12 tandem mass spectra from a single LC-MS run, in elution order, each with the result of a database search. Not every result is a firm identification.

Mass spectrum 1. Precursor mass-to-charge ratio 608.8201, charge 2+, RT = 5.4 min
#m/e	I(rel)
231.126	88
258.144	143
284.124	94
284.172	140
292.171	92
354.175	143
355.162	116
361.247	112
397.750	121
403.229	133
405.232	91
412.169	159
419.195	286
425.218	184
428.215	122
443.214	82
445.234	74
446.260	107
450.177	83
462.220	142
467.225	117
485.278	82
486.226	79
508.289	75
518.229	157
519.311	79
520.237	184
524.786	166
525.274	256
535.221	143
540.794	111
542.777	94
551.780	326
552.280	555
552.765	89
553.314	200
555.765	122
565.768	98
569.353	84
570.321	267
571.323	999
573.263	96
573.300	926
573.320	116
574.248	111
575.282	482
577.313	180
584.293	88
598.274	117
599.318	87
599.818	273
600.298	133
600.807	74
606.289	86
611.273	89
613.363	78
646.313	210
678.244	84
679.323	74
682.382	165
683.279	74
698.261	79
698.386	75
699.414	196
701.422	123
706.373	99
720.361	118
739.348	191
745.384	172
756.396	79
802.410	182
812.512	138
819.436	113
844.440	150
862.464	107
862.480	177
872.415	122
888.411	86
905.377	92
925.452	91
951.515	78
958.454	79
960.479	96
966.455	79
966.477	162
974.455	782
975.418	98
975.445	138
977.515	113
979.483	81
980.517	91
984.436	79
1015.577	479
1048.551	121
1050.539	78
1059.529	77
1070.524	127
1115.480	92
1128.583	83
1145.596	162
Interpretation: APADYKPQQAK
Confidence in the match: 0.95
PTMs: none
Theoretical neutral mass: 1215.6248 Da
Precursor mass error: +0.7 ppm
Backbone bonds with an ion: 7 of 10
Residues the ladder does not order: P7-A10
Fragment annotation: 571.32 (y5); 699.41 (y6); 862.48 (y7); 977.52 (y8); 1048.55 (y9); 1145.60 (y10); 573.30 (y10²⁺); 355.16 (b4); 518.23 (b5); 646.31 (b6); 1070.52 (b10); 682.38 (y6-NH3); 960.48 (y8-NH3); 1128.58 (y10-NH3); 599.82 (p-H2O²⁺); 600.30 (p-NH3²⁺); 284.12 (PAD internal); 354.18 (PQQ internal); 425.22 (PQQA internal); 575.28 (PADYK internal)

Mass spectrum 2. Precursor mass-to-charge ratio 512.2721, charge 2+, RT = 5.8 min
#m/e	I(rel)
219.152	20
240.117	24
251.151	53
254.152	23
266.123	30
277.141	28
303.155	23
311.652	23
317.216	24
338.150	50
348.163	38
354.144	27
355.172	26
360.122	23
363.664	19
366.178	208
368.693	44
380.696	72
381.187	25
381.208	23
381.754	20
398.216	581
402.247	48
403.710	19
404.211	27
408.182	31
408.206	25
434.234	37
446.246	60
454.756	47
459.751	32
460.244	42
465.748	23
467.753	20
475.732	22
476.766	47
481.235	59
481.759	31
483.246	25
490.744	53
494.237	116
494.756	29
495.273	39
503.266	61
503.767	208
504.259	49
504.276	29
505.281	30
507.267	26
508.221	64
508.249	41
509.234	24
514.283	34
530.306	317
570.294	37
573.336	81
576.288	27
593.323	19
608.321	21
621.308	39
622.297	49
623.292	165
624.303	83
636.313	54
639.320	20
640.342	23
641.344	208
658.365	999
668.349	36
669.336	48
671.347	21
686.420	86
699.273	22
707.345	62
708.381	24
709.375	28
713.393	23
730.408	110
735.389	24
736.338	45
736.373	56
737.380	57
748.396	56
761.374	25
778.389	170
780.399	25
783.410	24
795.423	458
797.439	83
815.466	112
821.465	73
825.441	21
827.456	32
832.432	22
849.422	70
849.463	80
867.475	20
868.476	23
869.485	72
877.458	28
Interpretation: DIHQQNIR
Confidence in the match: 0.65
Fragment annotation: 402.25 (y3); 530.31 (y4); 658.37 (y5); 795.42 (y6); 398.22 (y6²⁺); 454.76 (y7²⁺); 366.18 (b3); 494.24 (b4); 622.30 (b5); 311.65 (b5²⁺); 736.34 (b6); 849.42 (b7); 641.34 (y5-NH3); 446.25 (y7-NH3²⁺); 503.27 (p-H2O²⁺); 251.15 (IH internal); 266.12 (HQ internal); 507.27 (IHQQ internal)
Looks chimeric with: HRAEEIIR (2+, m/z 512.29): 623.29 (b5); 730.41 (y6); 736.37 (b6); 849.46 (b7)

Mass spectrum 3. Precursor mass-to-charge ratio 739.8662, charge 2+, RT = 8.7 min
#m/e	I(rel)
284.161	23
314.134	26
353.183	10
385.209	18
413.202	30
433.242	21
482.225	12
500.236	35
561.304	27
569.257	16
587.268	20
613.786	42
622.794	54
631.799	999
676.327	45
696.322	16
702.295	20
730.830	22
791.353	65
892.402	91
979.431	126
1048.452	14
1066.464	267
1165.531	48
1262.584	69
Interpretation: no confident match

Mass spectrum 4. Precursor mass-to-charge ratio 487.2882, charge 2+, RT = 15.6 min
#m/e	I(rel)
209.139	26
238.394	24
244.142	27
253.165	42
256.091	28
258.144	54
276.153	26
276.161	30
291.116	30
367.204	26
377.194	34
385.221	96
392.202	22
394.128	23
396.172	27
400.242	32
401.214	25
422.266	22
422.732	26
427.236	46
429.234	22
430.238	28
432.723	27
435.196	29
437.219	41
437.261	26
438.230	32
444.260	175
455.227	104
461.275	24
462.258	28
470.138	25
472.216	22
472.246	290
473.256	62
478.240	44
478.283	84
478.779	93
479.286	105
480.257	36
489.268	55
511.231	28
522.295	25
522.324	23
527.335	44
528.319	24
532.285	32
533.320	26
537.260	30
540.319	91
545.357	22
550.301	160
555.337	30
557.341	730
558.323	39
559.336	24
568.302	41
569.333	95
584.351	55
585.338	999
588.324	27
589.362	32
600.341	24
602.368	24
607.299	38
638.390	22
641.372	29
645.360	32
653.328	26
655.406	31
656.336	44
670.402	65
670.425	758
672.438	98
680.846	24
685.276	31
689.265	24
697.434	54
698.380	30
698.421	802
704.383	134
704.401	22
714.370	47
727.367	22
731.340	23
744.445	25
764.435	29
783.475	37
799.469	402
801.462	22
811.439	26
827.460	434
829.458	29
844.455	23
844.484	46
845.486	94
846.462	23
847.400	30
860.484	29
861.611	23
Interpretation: LRDSLIEK
Confidence in the match: 0.95
PTMs: none
Theoretical neutral mass: 972.5604 Da
Precursor mass error: +1.5 ppm
Backbone bonds with an ion: 7 of 7
Residues the ladder does not order: none
Fragment annotation: 276.15 (y2); 589.36 (y5); 704.38 (y6); 860.48 (y7); 385.22 (b3); 472.25 (b4); 585.34 (b5); 698.42 (b6); 827.46 (b7); 258.14 (y2-H2O); 253.17 (b2-NH3); 367.20 (b3-H2O); 455.23 (b4-NH3); 568.30 (b5-NH3); 444.26 (a4); 557.34 (a5); 670.43 (a6); 799.47 (a7); 478.28 (p-H2O²⁺); 478.78 (p-NH3²⁺); 429.23 (DSLI internal)

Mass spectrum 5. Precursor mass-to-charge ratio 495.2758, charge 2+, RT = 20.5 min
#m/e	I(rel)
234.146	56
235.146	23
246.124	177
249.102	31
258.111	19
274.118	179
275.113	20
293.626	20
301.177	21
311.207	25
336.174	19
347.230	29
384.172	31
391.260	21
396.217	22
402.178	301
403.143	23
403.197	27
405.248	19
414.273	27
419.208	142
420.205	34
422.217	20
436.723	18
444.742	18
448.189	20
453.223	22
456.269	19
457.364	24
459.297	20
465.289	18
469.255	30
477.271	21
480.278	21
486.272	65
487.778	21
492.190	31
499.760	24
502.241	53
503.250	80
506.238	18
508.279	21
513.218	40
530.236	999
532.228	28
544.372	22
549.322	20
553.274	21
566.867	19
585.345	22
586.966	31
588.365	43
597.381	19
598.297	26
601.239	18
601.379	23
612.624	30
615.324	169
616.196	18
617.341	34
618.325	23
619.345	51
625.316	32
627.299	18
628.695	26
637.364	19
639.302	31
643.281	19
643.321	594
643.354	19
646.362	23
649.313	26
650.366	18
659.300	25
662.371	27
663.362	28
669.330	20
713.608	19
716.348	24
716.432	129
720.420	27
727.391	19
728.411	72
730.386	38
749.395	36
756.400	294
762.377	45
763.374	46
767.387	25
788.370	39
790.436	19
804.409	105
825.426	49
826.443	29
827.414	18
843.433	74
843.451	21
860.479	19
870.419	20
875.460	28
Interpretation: LC(cam)QQLISK
Confidence in the match: 0.30
Fragment annotation: 234.15 (y2); 347.23 (y3); 588.37 (y5); 716.43 (y6); 274.12 (b2); 402.18 (b3); 530.24 (b4); 643.32 (b5); 756.40 (b6); 843.43 (b7); 384.17 (b3-H2O); 513.22 (b4-NH3); 625.32 (b5-H2O); 825.43 (b7-H2O); 246.12 (a2); 502.24 (a4); 615.32 (a5); 728.41 (a6); 486.27 (p-H2O²⁺)

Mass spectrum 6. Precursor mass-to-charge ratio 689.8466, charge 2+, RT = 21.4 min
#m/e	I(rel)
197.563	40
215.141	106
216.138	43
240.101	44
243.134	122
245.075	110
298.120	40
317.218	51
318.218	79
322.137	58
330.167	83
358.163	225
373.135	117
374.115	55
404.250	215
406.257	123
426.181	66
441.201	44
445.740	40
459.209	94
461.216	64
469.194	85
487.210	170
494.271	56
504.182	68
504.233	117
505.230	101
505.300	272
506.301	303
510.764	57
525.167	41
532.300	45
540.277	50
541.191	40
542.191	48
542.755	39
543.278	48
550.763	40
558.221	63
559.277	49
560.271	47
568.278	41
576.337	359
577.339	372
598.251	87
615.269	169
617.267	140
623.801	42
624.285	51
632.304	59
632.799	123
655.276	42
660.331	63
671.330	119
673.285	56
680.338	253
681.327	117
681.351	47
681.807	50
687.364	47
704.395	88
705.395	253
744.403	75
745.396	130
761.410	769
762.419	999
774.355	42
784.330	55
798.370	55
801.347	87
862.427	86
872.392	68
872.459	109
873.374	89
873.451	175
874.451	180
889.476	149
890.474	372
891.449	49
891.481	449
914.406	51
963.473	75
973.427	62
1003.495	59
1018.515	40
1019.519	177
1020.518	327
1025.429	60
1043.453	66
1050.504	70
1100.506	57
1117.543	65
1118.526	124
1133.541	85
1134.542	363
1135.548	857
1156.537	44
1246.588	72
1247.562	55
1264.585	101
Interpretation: DSRVTTTIEDNK
Confidence in the match: 0.55
Fragment annotation: 505.23 (y4); 1020.52 (y9); 510.76 (y9²⁺); 559.28 (b5); 660.33 (b6); 874.45 (b8); 1003.50 (b9); 1118.53 (b10); 487.21 (y4-H2O); 441.20 (b4-NH3); 1100.51 (b10-H2O); 550.76 (b10-H2O²⁺); 681.33 (p-NH3²⁺)
Looks chimeric with: LEDEQGQATSLGK (2+, m/z 688.34): 243.13 (b2); 317.22 (y3); 404.25 (y4); 505.30 (y5); 704.40 (y7); 761.41 (y8); 889.48 (y9); 1018.52 (y10); 1133.54 (y11)

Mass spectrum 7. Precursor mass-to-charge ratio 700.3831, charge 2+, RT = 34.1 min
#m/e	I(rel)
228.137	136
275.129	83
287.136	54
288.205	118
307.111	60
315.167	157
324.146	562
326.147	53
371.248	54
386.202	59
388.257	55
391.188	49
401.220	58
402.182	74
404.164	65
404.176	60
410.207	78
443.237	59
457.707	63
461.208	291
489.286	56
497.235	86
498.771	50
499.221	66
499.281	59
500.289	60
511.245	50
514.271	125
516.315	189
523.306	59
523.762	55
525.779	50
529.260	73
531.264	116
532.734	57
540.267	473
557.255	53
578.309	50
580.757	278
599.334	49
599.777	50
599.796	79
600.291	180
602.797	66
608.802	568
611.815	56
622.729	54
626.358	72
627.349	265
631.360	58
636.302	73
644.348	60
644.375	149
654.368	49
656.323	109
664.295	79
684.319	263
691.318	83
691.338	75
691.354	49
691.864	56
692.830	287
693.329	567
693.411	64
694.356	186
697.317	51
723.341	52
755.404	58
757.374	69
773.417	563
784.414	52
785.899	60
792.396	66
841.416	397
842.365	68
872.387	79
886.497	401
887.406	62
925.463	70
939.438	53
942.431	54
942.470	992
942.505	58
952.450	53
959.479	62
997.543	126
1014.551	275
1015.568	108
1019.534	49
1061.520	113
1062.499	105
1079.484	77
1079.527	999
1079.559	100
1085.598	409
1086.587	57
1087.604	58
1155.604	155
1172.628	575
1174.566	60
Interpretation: NISAQIEQQQLK
Confidence in the match: 0.99
PTMs: none
Theoretical neutral mass: 1398.7467 Da
Precursor mass error: +3.5 ppm
Backbone bonds with an ion: 8 of 11
Residues the ladder does not order: N1-I2, Q10-K12
Fragment annotation: 388.26 (y3); 516.32 (y4); 644.38 (y5); 773.42 (y6); 886.50 (y7); 1014.55 (y8); 1085.60 (y9); 1172.63 (y10); 228.14 (b2); 315.17 (b3); 386.20 (b4); 514.27 (b5); 627.35 (b6); 499.28 (y4-NH3); 755.40 (y6-H2O); 997.54 (y8-NH3); 1155.60 (y10-NH3); 578.31 (y10-NH3²⁺); 497.24 (b5-NH3); 691.86 (p-NH3²⁺); 287.14 (SAQ internal)

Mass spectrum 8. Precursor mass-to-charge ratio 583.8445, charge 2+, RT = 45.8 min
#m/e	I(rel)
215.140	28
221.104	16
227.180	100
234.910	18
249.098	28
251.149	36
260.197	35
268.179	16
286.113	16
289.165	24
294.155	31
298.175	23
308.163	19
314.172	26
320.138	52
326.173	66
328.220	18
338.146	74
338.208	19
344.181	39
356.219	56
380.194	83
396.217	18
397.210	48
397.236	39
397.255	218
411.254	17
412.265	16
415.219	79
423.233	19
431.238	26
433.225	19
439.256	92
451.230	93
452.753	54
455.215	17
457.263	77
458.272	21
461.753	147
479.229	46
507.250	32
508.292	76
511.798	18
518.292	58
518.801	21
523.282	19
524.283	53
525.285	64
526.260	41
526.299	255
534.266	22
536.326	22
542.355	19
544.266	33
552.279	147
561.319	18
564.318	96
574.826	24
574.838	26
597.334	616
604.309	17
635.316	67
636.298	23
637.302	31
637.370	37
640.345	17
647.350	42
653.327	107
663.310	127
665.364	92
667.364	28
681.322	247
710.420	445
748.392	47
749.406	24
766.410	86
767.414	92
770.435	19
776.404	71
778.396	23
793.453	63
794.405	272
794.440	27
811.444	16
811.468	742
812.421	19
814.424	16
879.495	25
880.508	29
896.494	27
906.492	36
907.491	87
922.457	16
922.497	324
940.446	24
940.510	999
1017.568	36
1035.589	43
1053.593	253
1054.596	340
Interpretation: LLETANKHLK
Confidence in the match: 0.70
Fragment annotation: 260.20 (y2); 397.26 (y3); 710.42 (y6); 811.47 (y7); 940.51 (y8); 1053.59 (y9); 227.18 (b2); 356.22 (b3); 457.26 (b4); 770.44 (b7); 907.49 (b8); 793.45 (y7-H2O); 794.44 (y7-NH3); 397.24 (y7-H2O²⁺); 922.50 (y8-H2O); 461.75 (y8-H2O²⁺); 1035.59 (y9-H2O); 518.29 (y9-H2O²⁺); 518.80 (y9-NH3²⁺); 338.21 (b3-H2O); 439.26 (b4-H2O); 328.22 (a3); 879.50 (a8); 574.84 (p-H2O²⁺); 251.15 (HL internal); 344.18 (LET internal)

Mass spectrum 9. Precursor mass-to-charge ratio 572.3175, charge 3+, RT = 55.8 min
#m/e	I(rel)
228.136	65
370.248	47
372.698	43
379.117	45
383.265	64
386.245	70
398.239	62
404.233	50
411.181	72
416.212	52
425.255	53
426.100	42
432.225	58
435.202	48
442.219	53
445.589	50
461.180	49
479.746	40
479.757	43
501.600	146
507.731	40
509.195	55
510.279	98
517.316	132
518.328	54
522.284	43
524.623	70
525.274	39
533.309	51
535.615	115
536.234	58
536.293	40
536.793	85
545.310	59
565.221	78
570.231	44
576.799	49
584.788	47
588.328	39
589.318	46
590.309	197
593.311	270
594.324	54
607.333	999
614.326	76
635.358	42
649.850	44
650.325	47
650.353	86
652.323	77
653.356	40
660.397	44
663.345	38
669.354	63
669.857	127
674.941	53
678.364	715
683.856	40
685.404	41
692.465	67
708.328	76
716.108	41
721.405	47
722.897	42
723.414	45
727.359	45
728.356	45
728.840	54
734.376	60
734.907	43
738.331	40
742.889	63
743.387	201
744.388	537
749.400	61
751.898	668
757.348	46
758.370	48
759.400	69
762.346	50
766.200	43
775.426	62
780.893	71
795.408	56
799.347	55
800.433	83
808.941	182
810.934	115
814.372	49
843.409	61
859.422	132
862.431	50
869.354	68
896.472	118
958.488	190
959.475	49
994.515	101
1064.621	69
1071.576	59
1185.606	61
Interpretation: unassigned

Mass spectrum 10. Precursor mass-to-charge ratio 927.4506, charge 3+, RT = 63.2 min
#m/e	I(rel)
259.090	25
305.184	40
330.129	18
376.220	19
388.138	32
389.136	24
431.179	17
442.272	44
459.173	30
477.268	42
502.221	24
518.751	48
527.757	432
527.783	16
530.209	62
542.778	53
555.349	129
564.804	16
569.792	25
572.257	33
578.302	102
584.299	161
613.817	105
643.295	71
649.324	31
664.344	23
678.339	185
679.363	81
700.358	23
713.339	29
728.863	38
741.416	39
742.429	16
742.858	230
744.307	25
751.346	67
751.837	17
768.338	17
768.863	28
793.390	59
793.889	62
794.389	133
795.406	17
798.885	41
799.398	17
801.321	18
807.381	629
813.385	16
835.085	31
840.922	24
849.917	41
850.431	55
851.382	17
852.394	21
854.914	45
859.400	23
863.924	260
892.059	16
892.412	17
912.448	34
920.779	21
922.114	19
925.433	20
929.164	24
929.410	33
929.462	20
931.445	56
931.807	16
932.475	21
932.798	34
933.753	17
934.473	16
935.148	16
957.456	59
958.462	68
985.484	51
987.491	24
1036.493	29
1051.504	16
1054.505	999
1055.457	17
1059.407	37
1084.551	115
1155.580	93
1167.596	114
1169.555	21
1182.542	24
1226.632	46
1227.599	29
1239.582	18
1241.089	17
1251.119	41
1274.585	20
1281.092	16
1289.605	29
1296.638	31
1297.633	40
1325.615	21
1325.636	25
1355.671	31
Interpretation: not identified

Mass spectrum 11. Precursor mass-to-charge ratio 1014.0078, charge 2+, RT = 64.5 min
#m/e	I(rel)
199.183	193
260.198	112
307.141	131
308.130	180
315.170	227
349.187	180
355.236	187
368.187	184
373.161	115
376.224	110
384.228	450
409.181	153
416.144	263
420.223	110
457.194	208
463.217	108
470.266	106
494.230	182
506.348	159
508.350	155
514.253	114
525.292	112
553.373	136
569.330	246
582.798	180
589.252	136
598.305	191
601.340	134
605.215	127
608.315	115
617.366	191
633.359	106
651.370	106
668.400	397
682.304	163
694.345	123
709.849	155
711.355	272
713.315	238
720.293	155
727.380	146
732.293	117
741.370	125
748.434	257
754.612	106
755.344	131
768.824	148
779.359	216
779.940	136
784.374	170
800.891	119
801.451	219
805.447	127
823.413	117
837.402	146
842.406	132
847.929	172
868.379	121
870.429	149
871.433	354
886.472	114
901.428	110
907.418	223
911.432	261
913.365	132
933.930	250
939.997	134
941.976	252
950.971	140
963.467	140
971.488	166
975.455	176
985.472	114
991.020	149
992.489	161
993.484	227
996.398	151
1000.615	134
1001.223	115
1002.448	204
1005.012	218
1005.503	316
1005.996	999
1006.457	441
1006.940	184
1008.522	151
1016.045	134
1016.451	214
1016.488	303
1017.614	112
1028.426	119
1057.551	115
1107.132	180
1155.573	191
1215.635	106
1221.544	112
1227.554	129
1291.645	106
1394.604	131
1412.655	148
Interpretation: unknown

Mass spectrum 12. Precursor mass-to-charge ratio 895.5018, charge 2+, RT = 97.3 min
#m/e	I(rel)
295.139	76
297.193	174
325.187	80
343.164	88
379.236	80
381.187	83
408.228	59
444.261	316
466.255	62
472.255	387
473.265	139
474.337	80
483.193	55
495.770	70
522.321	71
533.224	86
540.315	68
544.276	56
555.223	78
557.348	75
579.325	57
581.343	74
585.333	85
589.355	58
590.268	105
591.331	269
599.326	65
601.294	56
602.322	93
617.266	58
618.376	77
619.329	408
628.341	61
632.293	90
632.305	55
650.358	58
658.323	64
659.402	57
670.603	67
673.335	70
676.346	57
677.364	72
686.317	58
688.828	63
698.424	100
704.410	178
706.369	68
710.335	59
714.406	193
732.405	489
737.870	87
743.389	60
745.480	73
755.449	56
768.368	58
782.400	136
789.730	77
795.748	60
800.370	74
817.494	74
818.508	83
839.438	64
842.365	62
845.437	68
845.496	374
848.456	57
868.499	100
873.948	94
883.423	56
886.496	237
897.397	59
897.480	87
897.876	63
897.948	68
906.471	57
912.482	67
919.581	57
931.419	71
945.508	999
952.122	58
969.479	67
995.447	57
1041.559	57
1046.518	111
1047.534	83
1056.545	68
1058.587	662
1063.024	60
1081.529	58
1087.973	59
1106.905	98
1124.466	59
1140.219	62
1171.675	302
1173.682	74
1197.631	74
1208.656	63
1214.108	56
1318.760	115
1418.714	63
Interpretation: GPGLFFILPC(cam)VDTIIK
Confidence in the match: 0.95
PTMs: carbamidomethylation on C10
Theoretical neutral mass: 1788.9848 Da
Precursor mass error: +2.4 ppm
Backbone bonds with an ion: 8 of 15
Residues the ladder does not order: G1-L4, C10-V11, T13-K16
Fragment annotation: 474.34 (y4); 589.36 (y5); 848.46 (y7); 945.51 (y8); 473.27 (y8²⁺); 1058.59 (y9); 1171.68 (y10); 1318.76 (y11); 325.19 (b4); 472.26 (b5); 619.33 (b6); 732.41 (b7); 845.50 (b8); 1041.56 (y9-NH3); 714.41 (b7-H2O); 297.19 (a4); 444.26 (a5); 591.33 (a6); 704.41 (a7); 817.49 (a8); 886.50 (p-H2O²⁺); 408.23 (LFF internal); 686.32 (PC(cam)VDTI internal)

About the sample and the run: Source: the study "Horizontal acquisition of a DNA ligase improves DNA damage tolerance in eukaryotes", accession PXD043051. Sample from Adineta vaga. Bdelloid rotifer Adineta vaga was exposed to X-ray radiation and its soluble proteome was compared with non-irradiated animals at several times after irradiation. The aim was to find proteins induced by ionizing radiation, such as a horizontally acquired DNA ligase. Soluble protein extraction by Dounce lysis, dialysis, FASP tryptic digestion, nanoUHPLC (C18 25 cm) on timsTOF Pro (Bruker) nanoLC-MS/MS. The sample: material: whole animal soluble protein extract. Proteins were digested with trypsin. Instrument: timsTOF Pro.